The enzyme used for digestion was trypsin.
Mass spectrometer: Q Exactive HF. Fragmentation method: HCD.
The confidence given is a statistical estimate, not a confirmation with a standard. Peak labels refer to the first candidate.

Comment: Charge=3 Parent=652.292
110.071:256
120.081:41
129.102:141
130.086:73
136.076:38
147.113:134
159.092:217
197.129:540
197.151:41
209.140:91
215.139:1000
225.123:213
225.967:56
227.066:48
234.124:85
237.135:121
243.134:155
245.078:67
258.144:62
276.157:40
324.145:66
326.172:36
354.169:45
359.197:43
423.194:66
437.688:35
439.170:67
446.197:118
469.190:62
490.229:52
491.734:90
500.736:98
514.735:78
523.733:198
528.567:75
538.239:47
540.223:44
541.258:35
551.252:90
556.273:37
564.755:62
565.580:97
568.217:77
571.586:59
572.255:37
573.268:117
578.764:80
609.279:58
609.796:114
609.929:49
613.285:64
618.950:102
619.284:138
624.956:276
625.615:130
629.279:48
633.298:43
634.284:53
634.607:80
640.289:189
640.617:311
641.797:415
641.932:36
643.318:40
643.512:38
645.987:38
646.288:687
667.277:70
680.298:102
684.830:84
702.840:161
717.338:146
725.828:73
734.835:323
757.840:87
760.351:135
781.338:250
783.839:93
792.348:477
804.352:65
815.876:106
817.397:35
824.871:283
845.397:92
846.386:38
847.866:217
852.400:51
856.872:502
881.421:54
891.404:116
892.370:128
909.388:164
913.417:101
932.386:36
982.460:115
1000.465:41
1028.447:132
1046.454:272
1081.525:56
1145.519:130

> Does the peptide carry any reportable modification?
Yes, the peptide has oxidation on M13.

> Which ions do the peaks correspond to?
{"imm H": 110.071, "y1-H2O": 129.102, "y1-NH3": 130.086, "y1": 147.113, "imm W": 159.092, "int. HV-CO": 209.140, "a2": 215.139, "b2-H2O": 225.123, "int. ED-H2O": 227.066, "int. HV": 237.135, "b2": 243.134, "int. ED": 245.078, "y2-H2O": 258.144, "y2": 276.157, "int. WH": 324.145, "b3-H2O": 354.169, "y3": 423.194, "int. DWH": 439.170, "b7-H2O++": 446.197, "b4-H2O": 469.190, "b8-H2O++": 514.735, "b8++": 523.733, "y12+++": 528.567, "int. DWHV": 538.239, "y4": 551.252, "y9-NH3++": 564.755, "int. EDWH": 568.217, "y13+++": 571.586, "y9++": 573.268, "b9-H2O++": 578.764, "y14+++": 609.279, "y10-CH4SO++": 609.796, "b10-H2O++": 629.279, "y10++": 641.797, "precursor-H2O+++": 646.288, "y5": 680.298, "y11-CH4SO++": 702.840, "y6-CH4SO": 717.338, "y11-H2O++": 725.828, "y11++": 734.835, "b12-H2O++": 757.840, "y12-CH4SO++": 760.351, "y6": 781.338, "y12-NH3++": 783.839, "y12++": 792.348, "y13-CH4SO++": 824.871, "y7-CH4SO": 845.397, "y13-H2O++": 847.866, "y13++": 856.872, "b7-H2O": 891.404, "y7-NH3": 892.370, "y7": 909.388, "y14++": 913.417, "y8-CH4SO": 982.460, "b8-H2O": 1028.447, "b8": 1046.454, "y9-CH4SO": 1081.525, "y9": 1145.519}

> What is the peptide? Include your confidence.
ELEDWHVHQTEQM(ox)EK
Assignment confidence: 0.99